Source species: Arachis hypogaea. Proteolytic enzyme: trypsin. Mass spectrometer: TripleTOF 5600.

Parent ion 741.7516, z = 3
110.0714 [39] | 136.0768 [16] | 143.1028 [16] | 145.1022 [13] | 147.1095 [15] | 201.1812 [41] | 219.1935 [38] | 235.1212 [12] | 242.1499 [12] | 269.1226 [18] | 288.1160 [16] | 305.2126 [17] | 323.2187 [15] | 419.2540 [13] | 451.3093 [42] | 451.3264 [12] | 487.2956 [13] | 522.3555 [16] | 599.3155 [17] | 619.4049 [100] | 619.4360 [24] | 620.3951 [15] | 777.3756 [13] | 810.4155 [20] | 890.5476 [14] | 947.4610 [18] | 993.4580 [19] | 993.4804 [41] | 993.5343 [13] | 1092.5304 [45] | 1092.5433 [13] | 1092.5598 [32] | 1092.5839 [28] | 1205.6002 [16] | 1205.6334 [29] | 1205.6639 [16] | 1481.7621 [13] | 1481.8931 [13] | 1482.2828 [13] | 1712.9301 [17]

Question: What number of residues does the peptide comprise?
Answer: 15 amino acid residues.

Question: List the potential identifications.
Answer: (+304.21)-NQTESEVIQGTLPAK(+304.21)
Match probability: 99%

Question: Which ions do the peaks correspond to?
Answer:
y3	619.40
b6	993.48
b8	1205.63
tag ion	305.21
y2	522.36
y6	890.55
b7	1092.54
b1	419.25
y1	451.33

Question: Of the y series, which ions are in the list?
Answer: y1, y2, y3 and y6.

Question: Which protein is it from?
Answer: AAA+ ATPase domain-containing protein (Ahy_A03g016729, A0A445E465), residues 482 to 496 (other genes whose proteins hold it: 1).